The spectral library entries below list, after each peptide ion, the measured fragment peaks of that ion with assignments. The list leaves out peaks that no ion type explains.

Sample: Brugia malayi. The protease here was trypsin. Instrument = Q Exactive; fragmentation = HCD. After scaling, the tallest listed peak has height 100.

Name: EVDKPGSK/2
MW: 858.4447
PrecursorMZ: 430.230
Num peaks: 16
102.055 12 a1
129.102 100 y1-18
130.086 29 y1-17
147.113 27 y1
201.123 32 a2
211.107 7 b2-18
216.134 11 y2-18
234.144 18 y2
242.113 18 internal PGS
291.166 17 y3
370.208 14 y4-18
388.218 64 y4
398.201 7 internal DKPG
421.224 56 prec-18^2
516.313 10 y5
631.340 24 y6
Certainty: confident, 99%